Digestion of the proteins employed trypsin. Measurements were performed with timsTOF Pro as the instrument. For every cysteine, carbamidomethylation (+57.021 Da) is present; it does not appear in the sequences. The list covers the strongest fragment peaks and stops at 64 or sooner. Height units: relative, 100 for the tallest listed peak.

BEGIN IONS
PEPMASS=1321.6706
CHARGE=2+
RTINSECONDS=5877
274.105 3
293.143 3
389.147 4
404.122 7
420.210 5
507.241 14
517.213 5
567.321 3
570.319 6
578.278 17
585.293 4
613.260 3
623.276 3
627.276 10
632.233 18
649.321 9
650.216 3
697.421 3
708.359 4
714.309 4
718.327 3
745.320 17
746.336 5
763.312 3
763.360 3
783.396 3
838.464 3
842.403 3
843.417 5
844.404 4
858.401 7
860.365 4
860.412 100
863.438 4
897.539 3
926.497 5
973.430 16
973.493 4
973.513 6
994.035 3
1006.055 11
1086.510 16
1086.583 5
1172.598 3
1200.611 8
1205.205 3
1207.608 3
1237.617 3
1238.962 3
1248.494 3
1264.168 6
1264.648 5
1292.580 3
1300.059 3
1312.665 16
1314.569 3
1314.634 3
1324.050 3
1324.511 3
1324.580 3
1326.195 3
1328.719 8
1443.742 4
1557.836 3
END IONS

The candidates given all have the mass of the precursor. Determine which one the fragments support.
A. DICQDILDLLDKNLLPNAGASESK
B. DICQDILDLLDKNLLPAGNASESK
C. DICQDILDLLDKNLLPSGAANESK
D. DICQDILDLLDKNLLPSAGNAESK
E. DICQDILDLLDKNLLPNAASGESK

Option E. The counts of b and y ions that match are 20 for A, 18 for B, 18 for C, 18 for D and 22 for E.

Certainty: high, 99%
Interpreted peaks:
m/z 860.412: y9
m/z 632.233: b5
m/z 745.320: b6
m/z 578.278: y6
m/z 973.430: b8
m/z 1086.510: b9
m/z 1312.665: parent-H2O++
m/z 507.241: y5
m/z 1006.055: y19++
m/z 649.321: y7
m/z 1200.611: y12
m/z 1328.719: y13
m/z 404.122: internal CQD
m/z 858.401: b7
m/z 1264.168: y23++
m/z 1086.583: y11
m/z 420.210: y4
m/z 746.336: y8-NH3
m/z 517.213: b4
m/z 389.147: b3
m/z 1443.742: y14
m/z 973.493: y10
m/z 763.360: y8
m/z 842.403: y9-H2O
m/z 274.105: internal SGE
m/z 1207.608: y22++
m/z 1314.634: b11